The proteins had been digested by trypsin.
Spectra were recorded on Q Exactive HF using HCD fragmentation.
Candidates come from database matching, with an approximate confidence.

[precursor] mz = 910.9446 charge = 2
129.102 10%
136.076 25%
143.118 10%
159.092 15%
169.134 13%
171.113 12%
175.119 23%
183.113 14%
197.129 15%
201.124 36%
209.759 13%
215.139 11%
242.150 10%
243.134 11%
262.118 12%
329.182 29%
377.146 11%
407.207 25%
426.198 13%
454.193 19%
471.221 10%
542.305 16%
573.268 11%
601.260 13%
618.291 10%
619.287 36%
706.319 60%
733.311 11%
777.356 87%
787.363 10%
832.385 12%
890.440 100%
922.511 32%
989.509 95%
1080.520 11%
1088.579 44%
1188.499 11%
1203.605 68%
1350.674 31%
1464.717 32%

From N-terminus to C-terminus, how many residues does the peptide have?
Length: 17 residues.

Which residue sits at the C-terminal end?
The residue is arginine (R).

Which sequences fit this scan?
AGN[Deamidated]LNFDVVIASPDTMR (confidence 95%)

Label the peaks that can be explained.
175.119  y1
262.118  internal NF
377.146  internal NFD
407.207  y3
454.193  b5-NH3
471.221  b5
601.260  b6-NH3
618.291  b6
619.287  y5
706.319  y6
733.311  b7
777.356  y7
832.385  b8
890.440  y8
989.509  y9
1088.579  y10
1203.605  y11
1350.674  y12
1464.717  y13

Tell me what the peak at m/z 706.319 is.
m/z 706.319 is labelled y6, which refers to the last 6 residues (SPDTMR), charge 1+.

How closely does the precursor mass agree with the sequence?
Calculated m/z: 910.9460; error: -1.5 ppm.